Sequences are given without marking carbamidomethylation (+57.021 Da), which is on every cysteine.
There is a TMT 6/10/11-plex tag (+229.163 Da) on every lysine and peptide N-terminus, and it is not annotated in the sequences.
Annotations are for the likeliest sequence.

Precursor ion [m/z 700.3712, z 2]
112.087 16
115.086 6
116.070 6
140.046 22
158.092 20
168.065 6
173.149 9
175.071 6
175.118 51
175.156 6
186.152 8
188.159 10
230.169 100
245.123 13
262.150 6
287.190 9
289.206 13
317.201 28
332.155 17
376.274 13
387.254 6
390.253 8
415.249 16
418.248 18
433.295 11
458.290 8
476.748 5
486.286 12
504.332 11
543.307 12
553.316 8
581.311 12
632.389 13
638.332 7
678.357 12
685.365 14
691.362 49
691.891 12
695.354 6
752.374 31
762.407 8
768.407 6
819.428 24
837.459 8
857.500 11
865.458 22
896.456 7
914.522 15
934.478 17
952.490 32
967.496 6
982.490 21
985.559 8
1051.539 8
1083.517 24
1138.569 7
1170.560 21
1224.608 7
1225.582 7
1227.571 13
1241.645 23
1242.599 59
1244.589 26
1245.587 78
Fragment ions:
imm R-NH3: 112.09
y1-NH3: 158.09
y1: 175.12
cleaved tag: 230.17
y2-NH3: 245.12
y2: 262.15
a1: 289.21
b1: 317.20
y3-NH3: 332.16
a2: 390.25
b2: 418.25
a3: 553.32
b3: 581.31
b4: 638.33
precursor-H2O++: 691.36
b5: 695.35
b6: 752.37
y8: 762.41
y9: 819.43
a7: 837.46
b7: 865.46
b8-H2O: 934.48
b8: 952.49
y10: 982.49
Candidate sequences:
1) STYGGGLSVSSR, probability 99%
Bond coverage: 10 of 11
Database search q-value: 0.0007
Protein match: Keratin, type I cytoskeletal 16 (KRT16, P08779)
Termini: one end was not made by the enzyme
Residues whose order the peaks leave open: V9-S10

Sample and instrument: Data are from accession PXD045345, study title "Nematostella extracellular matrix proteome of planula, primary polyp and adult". The sample is from Nematostella vectensis. The sample: material: decellularized mesoglea (extracellular matrix). For digestion, trypsin was used. The mass spectrometer used for acquisition was Q Exactive.